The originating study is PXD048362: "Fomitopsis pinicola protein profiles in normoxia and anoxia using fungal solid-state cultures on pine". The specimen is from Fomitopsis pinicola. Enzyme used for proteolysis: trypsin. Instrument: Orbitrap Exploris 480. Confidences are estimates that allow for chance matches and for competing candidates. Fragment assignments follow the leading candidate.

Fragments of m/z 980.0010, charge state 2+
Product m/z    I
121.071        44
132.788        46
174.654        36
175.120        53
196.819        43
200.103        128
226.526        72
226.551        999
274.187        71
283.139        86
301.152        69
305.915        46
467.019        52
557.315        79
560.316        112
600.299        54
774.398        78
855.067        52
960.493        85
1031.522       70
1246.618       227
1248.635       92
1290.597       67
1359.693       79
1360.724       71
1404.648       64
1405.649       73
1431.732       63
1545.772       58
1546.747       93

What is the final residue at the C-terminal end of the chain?
It is arginine (R).

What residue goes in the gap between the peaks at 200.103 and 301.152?
The spacing comes out at 101.049. That corresponds to threonine (T), residue mass 101.048.

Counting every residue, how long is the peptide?
Residue count: 18.

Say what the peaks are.
ion	m/z
y11	1246.618
b2	200.103
y5	560.316
b3-H2O	283.139
y8	960.493
y12	1359.693
y9	1031.522
b3	301.152
y14	1545.772
b6	600.299
y1	175.120

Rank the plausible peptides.
- AQTIDAISQAWVDGQSLR | near certain

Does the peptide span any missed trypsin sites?
No.

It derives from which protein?
2-methylcitrate dehydratase (DAEQUDRAFT_666868, A0A165RNT9, Daedalea quercina), residues 188 to 205 (not unique: other genes encoding it, 1).

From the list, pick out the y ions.
y1, y5, y8, y9, y11, y12 and y14.